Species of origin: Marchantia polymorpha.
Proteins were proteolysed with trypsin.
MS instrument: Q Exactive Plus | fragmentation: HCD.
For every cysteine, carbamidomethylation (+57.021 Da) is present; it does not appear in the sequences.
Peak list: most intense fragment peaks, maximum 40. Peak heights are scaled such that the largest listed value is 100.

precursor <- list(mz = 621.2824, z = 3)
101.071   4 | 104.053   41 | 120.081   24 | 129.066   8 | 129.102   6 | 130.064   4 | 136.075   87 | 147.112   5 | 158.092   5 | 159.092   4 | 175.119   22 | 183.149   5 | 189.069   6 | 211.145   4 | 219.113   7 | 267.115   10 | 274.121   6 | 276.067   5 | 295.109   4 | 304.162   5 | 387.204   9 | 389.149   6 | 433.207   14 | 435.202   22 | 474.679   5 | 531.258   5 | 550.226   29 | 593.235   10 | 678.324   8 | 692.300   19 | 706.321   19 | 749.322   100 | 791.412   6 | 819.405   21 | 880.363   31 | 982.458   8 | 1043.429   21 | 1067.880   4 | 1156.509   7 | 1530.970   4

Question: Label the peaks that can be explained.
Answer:
* 175.119 = y1
* 304.162 = y2
* 435.202 = y3
* 550.226 = y4
* 692.300 = y6
* 749.322 = y7
* 880.363 = y8
* 1043.429 = y9
* 1156.509 = y10
* 433.207 = b4
* 593.235 = b5
* 706.321 = b6
* 819.405 = b7
* 982.458 = b8
* 158.092 = y1-NH3
* 678.324 = a6
* 791.412 = a7
* 101.071 = GA-CO internal
* 129.066 = GA internal
* 189.069 = MG internal
* 267.115 = YM-CO internal
* 274.121 = CI internal
* 295.109 = YM internal
* 387.204 = CII internal
* 389.149 = LDC internal
* 104.053 = immonium M
* 120.081 = immonium F
* 136.075 = immonium Y

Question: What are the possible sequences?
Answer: FGLDCIIYMGAADMER (very strong)